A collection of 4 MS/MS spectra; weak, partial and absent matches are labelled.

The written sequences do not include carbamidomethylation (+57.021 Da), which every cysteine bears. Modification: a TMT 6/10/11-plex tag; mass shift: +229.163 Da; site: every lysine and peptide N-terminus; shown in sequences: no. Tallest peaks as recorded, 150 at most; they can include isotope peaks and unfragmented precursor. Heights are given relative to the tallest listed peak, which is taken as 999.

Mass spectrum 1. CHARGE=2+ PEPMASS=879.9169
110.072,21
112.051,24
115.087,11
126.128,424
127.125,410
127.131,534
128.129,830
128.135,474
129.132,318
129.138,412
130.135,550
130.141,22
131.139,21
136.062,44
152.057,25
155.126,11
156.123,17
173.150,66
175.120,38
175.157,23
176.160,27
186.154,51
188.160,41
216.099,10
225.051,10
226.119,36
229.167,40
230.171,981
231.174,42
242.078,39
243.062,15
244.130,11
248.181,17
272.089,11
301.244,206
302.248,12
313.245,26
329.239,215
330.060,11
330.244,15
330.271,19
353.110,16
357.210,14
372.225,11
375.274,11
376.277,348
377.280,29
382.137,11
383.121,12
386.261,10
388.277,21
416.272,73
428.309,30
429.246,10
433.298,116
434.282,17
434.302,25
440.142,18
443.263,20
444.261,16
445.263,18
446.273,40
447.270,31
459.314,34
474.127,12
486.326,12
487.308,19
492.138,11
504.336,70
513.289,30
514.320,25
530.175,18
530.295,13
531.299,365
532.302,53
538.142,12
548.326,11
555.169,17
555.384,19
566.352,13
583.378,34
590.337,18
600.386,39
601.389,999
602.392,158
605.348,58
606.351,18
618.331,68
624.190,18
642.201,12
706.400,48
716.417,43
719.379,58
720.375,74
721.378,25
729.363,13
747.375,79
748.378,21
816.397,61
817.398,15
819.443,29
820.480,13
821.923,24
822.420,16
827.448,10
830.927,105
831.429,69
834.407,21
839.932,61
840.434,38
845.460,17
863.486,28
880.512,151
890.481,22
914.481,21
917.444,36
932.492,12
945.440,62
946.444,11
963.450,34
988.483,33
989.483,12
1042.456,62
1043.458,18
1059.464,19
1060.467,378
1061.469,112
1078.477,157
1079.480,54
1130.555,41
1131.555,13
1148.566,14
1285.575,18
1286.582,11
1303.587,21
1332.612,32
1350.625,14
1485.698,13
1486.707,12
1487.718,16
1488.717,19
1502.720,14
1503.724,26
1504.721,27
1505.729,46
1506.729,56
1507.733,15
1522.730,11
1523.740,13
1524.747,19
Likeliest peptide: VSDSES(ph)EDPQK [very strong]
Formula: C64[13C]8H118N15[15N]2O31P; Error: +3.8 ppm; Species: Mus musculus
Annotation: 376.277 [y1+ +K], 504.336 [y2+ +Q], 601.389 [y3+ +P], 716.417 [y4+ +D], 845.460 [y5+ +E], 329.239 [b1+ +V], 416.272 [b2+ +S], 531.299 [b3+ +D], 618.331 [b4+ +S], 747.375 [b5+ +E], 486.326 [y2-H2O+], 487.308 [y2-NH3+], 583.378 [y3-H2O+], 827.448 [y5-H2O+], 914.481 [y6-H3PO4+], 1130.555 [y8-H3PO4+], 1332.612 [y10-H3PO4+], 513.289 [b3-H2O+], 729.363 [b5-H2O+], 816.397 [b6-H3PO4+], 945.440 [b7-H3PO4+], 1060.467 [b8-H3PO4+], 1285.575 [b10-H3PO4+], 301.244 [a1+], 388.277 [a2+], 590.337 [a4+], 719.379 [a5+], 830.927 [parent-H3PO4++], 226.119 [int. PQ], 230.171 [tag ion], 126.128 [reporter ion], 127.125 [reporter ion], 127.131 [reporter ion], 128.129 [reporter ion], 128.135 [reporter ion], 129.132 [reporter ion], 129.138 [reporter ion], 130.135 [reporter ion], 130.141 [reporter ion], 131.139 [reporter ion], 231.174 [tag ion iso1], 302.248 [a1+ iso1], 330.244 [b1+ iso1], 377.280 [y1+ iso1], 532.302 [b3+ iso1], 602.392 [y3+ iso1], 748.378 [b5+ iso1], 817.398 [b6-H3PO4+ iso1], 831.429 [parent-H3PO4++ iso1], 946.444 [b7-H3PO4+ iso1], 1061.469 [b8-H3PO4+ iso1], 1131.555 [y8-H3PO4+ iso1], 1286.582 [b10-H3PO4+ iso1]

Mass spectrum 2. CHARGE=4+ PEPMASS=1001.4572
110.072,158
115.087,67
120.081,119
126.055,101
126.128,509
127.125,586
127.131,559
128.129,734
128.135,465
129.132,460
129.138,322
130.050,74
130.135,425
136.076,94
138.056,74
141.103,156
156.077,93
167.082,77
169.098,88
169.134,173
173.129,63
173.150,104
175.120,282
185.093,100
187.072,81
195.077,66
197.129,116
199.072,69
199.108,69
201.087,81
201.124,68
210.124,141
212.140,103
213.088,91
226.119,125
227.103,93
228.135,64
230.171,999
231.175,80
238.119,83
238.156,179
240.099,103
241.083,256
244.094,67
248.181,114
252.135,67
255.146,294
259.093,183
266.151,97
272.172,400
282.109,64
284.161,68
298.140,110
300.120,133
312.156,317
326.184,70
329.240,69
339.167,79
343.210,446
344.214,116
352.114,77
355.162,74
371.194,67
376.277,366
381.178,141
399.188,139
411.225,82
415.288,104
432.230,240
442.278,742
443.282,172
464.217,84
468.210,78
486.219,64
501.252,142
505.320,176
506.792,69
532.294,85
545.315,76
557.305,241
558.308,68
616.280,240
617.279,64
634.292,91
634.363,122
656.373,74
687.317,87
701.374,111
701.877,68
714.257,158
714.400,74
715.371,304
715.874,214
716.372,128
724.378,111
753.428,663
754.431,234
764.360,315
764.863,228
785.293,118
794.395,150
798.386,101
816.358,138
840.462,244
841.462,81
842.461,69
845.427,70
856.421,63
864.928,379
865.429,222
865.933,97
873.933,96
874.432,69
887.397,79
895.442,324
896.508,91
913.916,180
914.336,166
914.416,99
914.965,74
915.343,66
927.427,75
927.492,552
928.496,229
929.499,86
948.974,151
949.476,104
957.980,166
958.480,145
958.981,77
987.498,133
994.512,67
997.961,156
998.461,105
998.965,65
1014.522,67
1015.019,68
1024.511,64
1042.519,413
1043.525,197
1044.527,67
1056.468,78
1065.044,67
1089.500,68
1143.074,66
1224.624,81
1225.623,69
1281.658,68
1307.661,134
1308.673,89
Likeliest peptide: SDS(ph)DAEAQGKPSDVSLTSS(ph)VTS(ph)LDSSPVDVAPR [very weak]; else SDS(ph)DAEAQGKPSDVSLTS(ph)SVTS(ph)LDSSPVDVAPR [very weak]; else SDS(ph)DAEAQGKPSDVS(ph)LTSSVTS(ph)LDSSPVDVAPR [very weak]; else SDS(ph)DAEAQGKPSDVSLTSSVT(ph)S(ph)LDSSPVDVAPR [very weak]
The site of the modification is ambiguous.
Annotation for the first candidate: 175.120 [y1+ +R], 272.172 [y2+ +P], 343.210 [y3+ +A], 442.278 [y4+ +V], 557.305 [y5+ +D], 656.373 [y6+ +V], 753.428 [y7+ +P], 840.462 [y8+ +S], 927.492 [y9+ +S], 1042.519 [y10+ +D], 432.230 [b2+ +SD], 714.257 [b4+ +S(ph)D], 785.293 [b5+ +A], 914.336 [b6+ +E], 764.360 [b10++], 913.916 [b13++ +PSD], 255.146 [y2-NH3+], 326.184 [y3-NH3+], 1024.511 [y10-H2O+], 1224.624 [y12-H3PO4+], 501.252 [b3-H3PO4+], 616.280 [b4-H3PO4+], 687.317 [b5-H3PO4+], 816.358 [b6-H3PO4+], 887.397 [b7-H3PO4+], 715.371 [b10-H3PO4++], 864.928 [b13-H3PO4++], 957.980 [b15-H3PO4++], 997.961 [b15-H2O++], 1014.522 [b16-H3PO4++], 1065.044 [b17-H3PO4++], 141.103 [int. AP-CO], 167.082 [int. PS-H2O], 169.098 [int. AP], 169.134 [int. PV-CO], 173.129 [int. SL-CO], 185.093 [int. PS], 187.072 [int. DA], 197.129 [int. PV], 201.087 [int. AE], 201.124 [int. SL], 266.151 [int. SPV-H2O], 282.109 [int. PSD-H2O], 284.161 [int. SPV], 300.120 [int. PSD], 312.156 [int. PVD], 371.194 [int. SSPV], 399.188 [int. PSDV], 411.225 [int. PVDV], 415.288 [int. GK], 486.219 [int. PSDVS], 230.171 [tag ion], 126.128 [reporter ion], 127.125 [reporter ion], 127.131 [reporter ion], 128.129 [reporter ion], 128.135 [reporter ion], 129.132 [reporter ion], 129.138 [reporter ion], 130.135 [reporter ion], 231.175 [tag ion iso1], 344.214 [y3+ iso1], 443.282 [y4+ iso1], 558.308 [y5+ iso1], 617.279 [b4-H3PO4+ iso1], 715.874 [b10-H3PO4++ iso1], 716.372 [b10-H3PO4++ iso2], 754.431 [y7+ iso1], 764.863 [b10++ iso1], 841.462 [y8+ iso1], 842.461 [y8+ iso2], 865.429 [b13-H3PO4++ iso1], 865.933 [b13-H3PO4++ iso2], 914.416 [b13++ iso1], 915.343 [b6+ iso1], 928.496 [y9+ iso1], 929.499 [y9+ iso2], 958.480 [b15-H3PO4++ iso1], 958.981 [b15-H3PO4++ iso2], 998.461 [b15-H2O++ iso1], 998.965 [b15-H2O++ iso2], 1015.019 [b16-H3PO4++ iso1], 1043.525 [y10+ iso1], 1044.527 [y10+ iso2], 1225.623 [y12-H3PO4+ iso1]

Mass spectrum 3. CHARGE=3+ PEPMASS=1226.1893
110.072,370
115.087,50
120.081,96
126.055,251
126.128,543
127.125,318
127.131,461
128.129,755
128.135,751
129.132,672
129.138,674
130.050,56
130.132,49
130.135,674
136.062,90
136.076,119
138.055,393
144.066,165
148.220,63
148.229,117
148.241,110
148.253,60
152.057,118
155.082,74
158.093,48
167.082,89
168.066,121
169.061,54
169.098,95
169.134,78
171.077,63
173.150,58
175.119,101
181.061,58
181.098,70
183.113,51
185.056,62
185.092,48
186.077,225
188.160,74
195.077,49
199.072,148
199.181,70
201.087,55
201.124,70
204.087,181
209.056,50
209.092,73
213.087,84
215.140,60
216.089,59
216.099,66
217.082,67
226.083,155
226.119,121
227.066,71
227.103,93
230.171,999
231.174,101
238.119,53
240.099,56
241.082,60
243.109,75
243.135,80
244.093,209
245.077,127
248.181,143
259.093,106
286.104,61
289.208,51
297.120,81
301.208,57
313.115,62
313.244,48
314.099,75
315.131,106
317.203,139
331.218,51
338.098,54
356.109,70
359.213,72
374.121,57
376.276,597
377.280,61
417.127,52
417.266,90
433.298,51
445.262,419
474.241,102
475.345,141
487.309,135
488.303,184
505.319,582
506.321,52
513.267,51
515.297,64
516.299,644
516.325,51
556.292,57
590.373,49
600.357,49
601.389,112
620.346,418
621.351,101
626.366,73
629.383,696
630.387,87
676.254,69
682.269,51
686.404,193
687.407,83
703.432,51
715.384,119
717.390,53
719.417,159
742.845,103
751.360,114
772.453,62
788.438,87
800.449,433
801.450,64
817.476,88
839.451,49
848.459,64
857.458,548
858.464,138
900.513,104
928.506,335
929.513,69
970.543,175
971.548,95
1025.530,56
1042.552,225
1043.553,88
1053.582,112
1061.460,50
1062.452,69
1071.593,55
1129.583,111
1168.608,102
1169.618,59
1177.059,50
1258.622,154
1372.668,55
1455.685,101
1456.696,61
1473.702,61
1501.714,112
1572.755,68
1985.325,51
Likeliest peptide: SQALGNQNSENEALLEGDDDT(ph)LS(ph)S(ph)VDEK [very strong]
Formula: C135[13C]8H235N36[15N]2O68P3; Error: -1.6 ppm; Species: Mus musculus
Annotation: 376.276 [y1+ +K], 505.319 [y2+ +E], 620.346 [y3+ +D], 719.417 [y4+ +V], 317.203 [b1+ +S], 445.262 [b2+ +Q], 516.299 [b3+ +A], 629.383 [b4+ +L], 686.404 [b5+ +G], 800.449 [b6+ +N], 928.506 [b7+ +Q], 1042.552 [b8+ +N], 1129.583 [b9+ +S], 1258.622 [b10+ +E], 1372.668 [b11+ +N], 1501.714 [b12+ +E], 1572.755 [b13+ +A], 487.309 [y2-H2O+], 788.438 [y5-H3PO4+], 1025.530 [b8-NH3+], 289.208 [a1+], 417.266 [a2+], 488.303 [a3+], 601.389 [a4+], 772.453 [a6+], 900.513 [a7+], 1473.702 [a12+], 297.120 [int. NEA-H2O], 315.131 [int. NEA], 417.127 [int. EGDD], 230.171 [tag ion], 126.128 [reporter ion], 127.125 [reporter ion], 127.131 [reporter ion], 128.129 [reporter ion], 128.135 [reporter ion], 129.132 [reporter ion], 129.138 [reporter ion], 130.132 [reporter ion], 130.135 [reporter ion], 231.174 [tag ion iso1], 377.280 [y1+ iso1], 506.321 [y2+ iso1], 621.351 [y3+ iso1], 630.387 [b4+ iso1], 687.407 [b5+ iso1], 801.450 [b6+ iso1], 929.513 [b7+ iso1], 1043.553 [b8+ iso1]

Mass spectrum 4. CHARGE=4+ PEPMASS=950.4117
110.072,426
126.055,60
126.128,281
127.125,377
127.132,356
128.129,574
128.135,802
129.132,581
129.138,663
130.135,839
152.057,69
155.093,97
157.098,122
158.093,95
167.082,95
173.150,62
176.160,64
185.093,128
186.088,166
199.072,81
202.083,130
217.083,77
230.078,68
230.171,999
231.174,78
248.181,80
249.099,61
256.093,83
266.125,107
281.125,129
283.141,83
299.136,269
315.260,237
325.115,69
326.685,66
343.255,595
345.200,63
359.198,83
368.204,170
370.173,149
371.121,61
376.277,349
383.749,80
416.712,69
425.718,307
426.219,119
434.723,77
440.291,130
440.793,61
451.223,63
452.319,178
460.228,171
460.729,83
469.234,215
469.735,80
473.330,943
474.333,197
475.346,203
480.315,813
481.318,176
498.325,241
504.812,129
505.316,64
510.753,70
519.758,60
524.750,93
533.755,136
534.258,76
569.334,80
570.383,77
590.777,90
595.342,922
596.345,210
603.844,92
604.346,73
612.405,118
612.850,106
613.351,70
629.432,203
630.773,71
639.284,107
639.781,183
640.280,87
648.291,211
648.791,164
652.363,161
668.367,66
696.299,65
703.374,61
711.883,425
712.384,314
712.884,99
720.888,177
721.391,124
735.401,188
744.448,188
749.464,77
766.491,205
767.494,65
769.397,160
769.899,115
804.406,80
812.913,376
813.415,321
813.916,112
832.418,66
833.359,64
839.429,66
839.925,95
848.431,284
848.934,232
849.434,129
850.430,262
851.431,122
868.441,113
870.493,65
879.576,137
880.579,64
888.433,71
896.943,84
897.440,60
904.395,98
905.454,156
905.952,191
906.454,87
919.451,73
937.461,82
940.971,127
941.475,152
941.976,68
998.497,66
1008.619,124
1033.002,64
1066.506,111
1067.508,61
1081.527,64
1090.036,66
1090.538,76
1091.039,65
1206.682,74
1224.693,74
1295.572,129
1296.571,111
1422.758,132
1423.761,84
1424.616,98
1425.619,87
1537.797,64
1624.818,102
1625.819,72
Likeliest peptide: none found

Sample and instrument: The sample derives from Mus musculus.